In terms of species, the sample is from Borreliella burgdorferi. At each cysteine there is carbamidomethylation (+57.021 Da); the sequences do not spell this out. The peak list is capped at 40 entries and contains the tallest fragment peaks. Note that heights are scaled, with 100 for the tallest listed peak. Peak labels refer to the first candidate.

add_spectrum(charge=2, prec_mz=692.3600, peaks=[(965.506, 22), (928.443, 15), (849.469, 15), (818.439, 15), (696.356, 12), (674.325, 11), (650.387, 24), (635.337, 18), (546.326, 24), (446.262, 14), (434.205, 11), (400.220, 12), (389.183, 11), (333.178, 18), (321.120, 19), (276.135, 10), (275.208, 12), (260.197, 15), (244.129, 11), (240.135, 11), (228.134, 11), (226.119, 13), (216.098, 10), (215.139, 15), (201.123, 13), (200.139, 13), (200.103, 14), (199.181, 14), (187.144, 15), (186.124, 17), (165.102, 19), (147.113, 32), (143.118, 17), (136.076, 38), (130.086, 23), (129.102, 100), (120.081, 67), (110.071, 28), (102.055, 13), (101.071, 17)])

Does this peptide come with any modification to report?
Yes: phosphorylation on S6.

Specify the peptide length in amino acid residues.
Length: 11 residues.

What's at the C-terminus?
The residue is lysine (K).

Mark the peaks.
E immonium (102.06), F immonium (120.08), y1-H2O (129.10), y1-NH3 (130.09), y1 (147.11), b2-H2O (226.12), b2 (244.13), y2 (260.20), b7 2+ (434.21)

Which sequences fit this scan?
{"KDIVFS(+79.97)PKEIK": "near certain"}

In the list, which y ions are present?
y1 and y2.